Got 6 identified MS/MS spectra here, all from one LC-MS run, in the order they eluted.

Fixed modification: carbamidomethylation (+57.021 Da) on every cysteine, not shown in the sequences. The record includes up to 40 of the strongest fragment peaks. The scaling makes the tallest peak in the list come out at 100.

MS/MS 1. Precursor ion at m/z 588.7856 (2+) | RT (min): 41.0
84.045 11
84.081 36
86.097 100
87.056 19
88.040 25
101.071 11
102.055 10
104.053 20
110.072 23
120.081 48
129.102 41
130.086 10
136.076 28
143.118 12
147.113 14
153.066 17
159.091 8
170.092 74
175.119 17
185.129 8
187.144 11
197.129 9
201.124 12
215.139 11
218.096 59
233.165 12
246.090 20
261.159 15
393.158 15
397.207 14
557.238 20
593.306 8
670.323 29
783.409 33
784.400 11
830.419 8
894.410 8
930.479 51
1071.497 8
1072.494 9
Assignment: NMFLLCSYK at M+1 [near certain, 99%]
Molecular formula: C53H82N12O14S2; Explained intensity: 65%; Backbone bonds with an ion: 6 of 8; Organism: Anaerostipes caccae; Neutral mass: 1175.557 Da (M+1 peak)
Peak annotations:
| m/z | ion |
|---|---|
| 84.081 | imm K-17 |
| 86.097 | imm L/I |
| 87.056 | a1 |
| 104.053 | imm M |
| 120.081 | imm F |
| 129.102 | y1-18 |
| 130.086 | y1-17 |
| 136.076 | imm Y |
| 147.113 | y1 |
| 218.096 | a2 |
| 233.165 | FL-28 internal |
| 246.090 | b2 |
| 261.159 | FL internal |
| 393.158 | b3 |
| 397.207 | y3 |
| 557.238 | y4 |
| 670.323 | y5 |
| 783.409 | y6 |
| 930.479 | y7 |

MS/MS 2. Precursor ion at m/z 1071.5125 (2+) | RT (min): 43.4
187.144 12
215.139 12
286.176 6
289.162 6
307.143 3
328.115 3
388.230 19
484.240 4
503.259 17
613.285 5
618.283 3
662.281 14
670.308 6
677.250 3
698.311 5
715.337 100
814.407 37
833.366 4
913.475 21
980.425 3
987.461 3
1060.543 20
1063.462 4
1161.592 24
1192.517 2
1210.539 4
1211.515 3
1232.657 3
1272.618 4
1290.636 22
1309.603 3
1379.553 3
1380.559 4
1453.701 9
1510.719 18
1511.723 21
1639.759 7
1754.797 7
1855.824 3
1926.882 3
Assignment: TLATDEGYETFVVPDDVGGR at M+1 [near certain, 99%]
Molecular formula: C93H141N23O35; Explained intensity: 92%; Backbone bonds with an ion: 16 of 19; Organism: Anaerostipes caccae; Neutral mass: 2141.010 Da (M+1 peak)
Peak annotations:
| m/z | ion |
|---|---|
| 187.144 | a2 |
| 215.139 | b2 |
| 286.176 | b3 |
| 289.162 | y3 |
| 328.115 | PDD internal |
| 388.230 | y4 |
| 484.240 | b5-18 |
| 503.259 | y5 |
| 613.285 | b6-18 |
| 618.283 | y6 |
| 670.308 | b7-18 |
| 698.311 | y7-17 |
| 715.337 | y7 |
| 814.407 | y8 |
| 833.366 | b8-18 |
| 913.475 | y9 |
| 980.425 | b9 |
| 1060.543 | y10 |
| 1063.462 | b10-18 |
| 1161.592 | y11 |
| 1210.539 | b11-18 |
| 1272.618 | y12-18 |
| 1290.636 | y12 |
| 1309.603 | b12-18 |
| 1453.701 | y13 |
| 1510.719 | y14 |
| 1511.723 | y14 iso1 |
| 1639.759 | y15 |
| 1754.797 | y16 |
| 1855.824 | y17 |
| 1926.882 | y18 |

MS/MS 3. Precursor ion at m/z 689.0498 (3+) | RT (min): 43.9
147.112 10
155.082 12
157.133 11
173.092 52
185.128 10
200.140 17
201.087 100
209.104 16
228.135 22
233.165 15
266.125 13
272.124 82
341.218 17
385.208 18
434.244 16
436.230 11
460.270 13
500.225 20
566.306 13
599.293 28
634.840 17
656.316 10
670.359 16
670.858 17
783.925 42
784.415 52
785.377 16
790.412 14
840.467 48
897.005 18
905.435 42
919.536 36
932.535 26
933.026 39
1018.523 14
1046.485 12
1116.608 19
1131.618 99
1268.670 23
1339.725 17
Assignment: AEALINIAHPDFRDQLIK at M+1 [near certain, 99%]
Molecular formula: C93H150N26O27; Explained intensity: 70%; Backbone bonds with an ion: 9 of 17; Organism: Anaerostipes caccae; Neutral mass: 2064.128 Da (M+1 peak)
Peak annotations:
| m/z | ion |
|---|---|
| 147.112 | y1 |
| 157.133 | AL-28 internal |
| 173.092 | a2 |
| 185.128 | AL internal |
| 200.140 | IN-28 internal |
| 201.087 | b2 |
| 209.104 | AH internal |
| 228.135 | IN internal |
| 272.124 | b3 |
| 341.218 | LIN internal |
| 385.208 | b4 |
| 436.230 | NIAH internal |
| 460.270 | y7(2+) |
| 566.306 | y9(2+) |
| 634.840 | y10(2+) |
| 670.359 | y11(2+) |
| 670.858 | y11(2+) iso1 |
| 783.925 | y13(2+) |
| 840.467 | y14(2+) |
| 897.005 | y15(2+) |
| 919.536 | y7 |
| 932.535 | y16(2+) |
| 1131.618 | y9 |
| 1268.670 | y10 |
| 1339.725 | y11 |

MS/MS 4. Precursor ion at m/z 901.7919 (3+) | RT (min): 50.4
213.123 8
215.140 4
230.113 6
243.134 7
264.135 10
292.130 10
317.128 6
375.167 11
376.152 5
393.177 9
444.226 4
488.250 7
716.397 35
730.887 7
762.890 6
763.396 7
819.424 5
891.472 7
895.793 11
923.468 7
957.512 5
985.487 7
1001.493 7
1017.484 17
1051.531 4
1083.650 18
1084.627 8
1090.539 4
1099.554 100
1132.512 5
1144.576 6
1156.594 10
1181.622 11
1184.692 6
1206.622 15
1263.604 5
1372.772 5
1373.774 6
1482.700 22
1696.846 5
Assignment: QYTIPVETALEAVRN[Deamidated]GEDPELTTR [very likely, 90%]
Molecular formula: C116H187N31O43; Explained intensity: 59%; Backbone bonds with an ion: 7 of 23; Organism: Anaerostipes caccae; Neutral mass: 2702.354 Da
Peak annotations:
| m/z | ion |
|---|---|
| 215.140 | TI internal |
| 243.134 | LE internal |
| 264.135 | a2 |
| 292.130 | b2 |
| 375.167 | b3-18 |
| 376.152 | b3-17 |
| 393.177 | b3 |
| 488.250 | b4-18 |
| 716.397 | y6 |
| 895.793 | prec-18(3+) |
| 1001.493 | y18(2+) |
| 1017.484 | y9 |
| 1090.539 | y20-18(2+) |
| 1099.554 | y20(2+) |
| 1132.512 | y10 |
| 1206.622 | y22(2+) |

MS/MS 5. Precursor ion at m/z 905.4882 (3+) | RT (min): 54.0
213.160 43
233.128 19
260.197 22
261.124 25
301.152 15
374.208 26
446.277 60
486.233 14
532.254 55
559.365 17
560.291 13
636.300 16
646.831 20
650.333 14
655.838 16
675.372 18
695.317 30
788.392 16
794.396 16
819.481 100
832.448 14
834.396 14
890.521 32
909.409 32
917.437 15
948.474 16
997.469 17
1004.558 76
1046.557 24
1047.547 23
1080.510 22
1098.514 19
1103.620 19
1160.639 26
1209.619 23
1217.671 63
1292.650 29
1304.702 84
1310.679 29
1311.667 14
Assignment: VIYEGLKDAGYTVSGGVNAPYIWLK at M+1 [near certain, 99%]
Molecular formula: C128H193N29O36; Explained intensity: 70%; Backbone bonds with an ion: 15 of 24; Organism: Anaerostipes caccae; Neutral mass: 2713.443 Da (M+1 peak)
Peak annotations:
| m/z | ion |
|---|---|
| 213.160 | b2 |
| 233.128 | PY-28 internal |
| 260.197 | y2 |
| 261.124 | PY internal |
| 301.152 | VSGG internal |
| 374.208 | PYI internal |
| 446.277 | y3 |
| 559.365 | y4 |
| 560.291 | PYIW internal |
| 646.831 | b12-18(2+) |
| 655.838 | b12(2+) |
| 675.372 | b6 |
| 819.481 | y6 |
| 890.521 | y7 |
| 1004.558 | y8 |
| 1046.557 | b10 |
| 1103.620 | y9 |
| 1160.639 | y10 |
| 1209.619 | b11 |
| 1217.671 | y11 |
| 1292.650 | b12-18 |
| 1304.702 | y12 |
| 1310.679 | b12 |

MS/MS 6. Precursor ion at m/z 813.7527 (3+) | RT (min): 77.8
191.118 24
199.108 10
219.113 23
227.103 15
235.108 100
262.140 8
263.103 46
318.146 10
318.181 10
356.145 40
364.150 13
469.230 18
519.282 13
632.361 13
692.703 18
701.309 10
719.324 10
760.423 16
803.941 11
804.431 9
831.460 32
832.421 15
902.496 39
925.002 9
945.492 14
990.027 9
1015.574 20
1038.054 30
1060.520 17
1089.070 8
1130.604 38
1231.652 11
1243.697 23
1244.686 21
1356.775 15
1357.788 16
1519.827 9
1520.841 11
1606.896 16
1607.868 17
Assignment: DFTPEEISYLLDLAAQLKEDK at M+1 [near certain, 99%]
Molecular formula: C110H172N24O38; Explained intensity: 74%; Backbone bonds with an ion: 15 of 20; Organism: Anaerostipes caccae; Neutral mass: 2438.236 Da (M+1 peak)
Peak annotations:
| m/z | ion |
|---|---|
| 199.108 | TP internal |
| 227.103 | PE internal |
| 235.108 | a2 |
| 262.140 | y2 |
| 263.103 | b2 |
| 356.145 | PEE internal |
| 364.150 | b3 |
| 469.230 | PEEI internal |
| 519.282 | y4 |
| 632.361 | y5 |
| 719.324 | PEEISY internal |
| 760.423 | y6 |
| 803.941 | y14(2+) |
| 831.460 | y7 |
| 902.496 | y8 |
| 925.002 | y16(2+) |
| 1015.574 | y9 |
| 1038.054 | y18(2+) |
| 1089.070 | b19(2+) |
| 1130.604 | y10 |
| 1243.697 | y11 |
| 1356.775 | y12 |
| 1357.788 | y12 iso1 |
| 1519.827 | y13 |
| 1520.841 | y13 iso1 |
| 1606.896 | y14 |

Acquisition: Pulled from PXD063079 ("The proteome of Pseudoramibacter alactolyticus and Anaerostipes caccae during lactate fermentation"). Organisms in this study: Anaerostipes caccae and Pseudoramibacter alactolyticus. Sample details: material: cells; time: mid-exponential phase. Digestion enzyme: trypsin. Which instrument and fragmentation? Q Exactive and HCD.